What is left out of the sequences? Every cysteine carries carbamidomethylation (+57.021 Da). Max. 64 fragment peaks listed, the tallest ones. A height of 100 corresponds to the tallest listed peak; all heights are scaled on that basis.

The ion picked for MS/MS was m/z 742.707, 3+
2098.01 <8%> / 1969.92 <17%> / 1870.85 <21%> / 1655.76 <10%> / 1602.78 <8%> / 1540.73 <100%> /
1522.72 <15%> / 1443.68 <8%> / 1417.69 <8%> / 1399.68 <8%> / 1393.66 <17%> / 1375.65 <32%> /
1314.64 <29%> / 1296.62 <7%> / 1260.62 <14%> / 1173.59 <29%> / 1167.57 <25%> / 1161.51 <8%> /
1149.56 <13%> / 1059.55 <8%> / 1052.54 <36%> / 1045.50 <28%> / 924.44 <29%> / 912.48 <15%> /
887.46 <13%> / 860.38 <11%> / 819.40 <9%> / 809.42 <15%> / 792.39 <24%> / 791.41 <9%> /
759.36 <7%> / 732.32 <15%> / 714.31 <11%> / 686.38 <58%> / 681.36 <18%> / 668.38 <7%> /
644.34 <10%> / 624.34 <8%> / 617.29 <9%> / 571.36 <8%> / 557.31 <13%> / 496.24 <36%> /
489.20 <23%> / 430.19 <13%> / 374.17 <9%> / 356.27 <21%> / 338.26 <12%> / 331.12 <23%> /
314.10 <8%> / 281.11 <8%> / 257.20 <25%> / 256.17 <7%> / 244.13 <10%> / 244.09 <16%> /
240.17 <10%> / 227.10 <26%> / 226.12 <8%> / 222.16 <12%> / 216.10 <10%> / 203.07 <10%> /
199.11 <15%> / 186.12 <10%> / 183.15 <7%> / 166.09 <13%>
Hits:
* KKVSQDPEFDKDQGKKSDF (confidence 99%)
Modifications: none; Formula: C97H152N26O34; Explained intensity: 77%; Bond coverage: 16 of 18; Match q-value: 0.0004; Protein's organism: Caenorhabditis elegans; Residues whose order the peaks leave open: S4-Q5, K16-S17
Matched peaks:
y1: 166.09
internal-GK: 186.12
internal-PE-CO: 199.11
internal-SD: 203.07
internal-SQ: 216.10
internal-PE: 227.10
b2-NH3: 240.17
internal-QD: 244.09
internal-DK: 244.13
b2: 257.20
y2: 281.11
internal-SQD: 331.12
b3-H2O: 338.26
b3: 356.27
internal-PEF: 374.17
internal-VSQD: 430.19
internal-DPEF: 489.20
y4: 496.24
b5: 571.36
internal-PEFDK: 617.29
y5: 624.34
b6-H2O: 668.38
y6: 681.36
b6: 686.38
internal-PEFDKD: 732.32
y7-H2O: 791.41
y7-NH3: 792.39
y7: 809.42
b8: 912.48
y8: 924.44
y9: 1052.54
b9: 1059.55
y10-H2O: 1149.56
y10: 1167.57
y11-H2O: 1296.62
y11: 1314.64
b12-H2O: 1399.68
b12: 1417.69
y12: 1443.68
y13-H2O: 1522.72
y13: 1540.73
b14: 1602.78
y14: 1655.76
y16: 1870.85
y17: 1969.92
y18: 2098.01

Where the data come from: Sampled organism(s): Caenorhabditis elegans. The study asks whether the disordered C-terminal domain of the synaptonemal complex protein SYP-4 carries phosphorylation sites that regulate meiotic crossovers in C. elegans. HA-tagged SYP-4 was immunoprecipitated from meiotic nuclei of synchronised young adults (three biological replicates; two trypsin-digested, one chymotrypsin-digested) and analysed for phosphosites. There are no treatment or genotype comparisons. Sample details: strain: syp-4::ha(ie29); gfp::cosa-1(meIs8); genotype: HA-tagged SYP-4, GFP-tagged COSA-1; material: meiotic nuclei from germline; time: young adult (48 hours after L1); medium: peptone-enriched nematode growth medium with E. coli OP50; treatment: bait: anti-HA antibody (SYP-4::HA); extract: anti-HA immunoprecipitation, in-gel digestion. Enzyme: chymotrypsin.